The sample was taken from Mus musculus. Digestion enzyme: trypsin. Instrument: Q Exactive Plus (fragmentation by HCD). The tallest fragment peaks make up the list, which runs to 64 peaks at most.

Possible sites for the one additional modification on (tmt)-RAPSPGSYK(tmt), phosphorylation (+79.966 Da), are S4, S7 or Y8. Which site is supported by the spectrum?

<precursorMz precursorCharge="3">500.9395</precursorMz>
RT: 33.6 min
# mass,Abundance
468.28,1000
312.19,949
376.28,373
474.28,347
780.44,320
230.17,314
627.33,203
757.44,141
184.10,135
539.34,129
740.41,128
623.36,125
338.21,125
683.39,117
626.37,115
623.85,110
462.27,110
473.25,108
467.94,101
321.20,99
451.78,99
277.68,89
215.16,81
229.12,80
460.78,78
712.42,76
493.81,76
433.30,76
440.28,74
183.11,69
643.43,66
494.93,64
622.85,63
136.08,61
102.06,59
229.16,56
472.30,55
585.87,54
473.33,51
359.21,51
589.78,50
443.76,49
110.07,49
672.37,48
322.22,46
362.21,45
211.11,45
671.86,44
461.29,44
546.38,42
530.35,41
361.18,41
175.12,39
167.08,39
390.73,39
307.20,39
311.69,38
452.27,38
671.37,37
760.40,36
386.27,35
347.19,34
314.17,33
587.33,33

The modified residue is S4: (tmt)-RAPS(ph)PGSYK(tmt). Supporting ion data: y3 at 626.37, y4 at 683.39 and y5 at 780.44. Fit: S4, not S7. Judged by y2 at 539.34, y4 at 683.39 and y5 at 780.44, the fit is to S4 and not to Y8.

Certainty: almost certain
Annotation:
mz,ion
136.08,imm(Y)
229.16,b2^2
230.17,whole tag
277.68,b3^2
312.19,b4-H3PO4^2
361.18,b4^2
376.28,y1
386.27,b1
390.73,y5^2
440.28,b2-NH3
468.28,prec-H3PO4^3
494.93,prec-H2O^3
539.34,y2
626.37,y3
683.39,y4
780.44,y5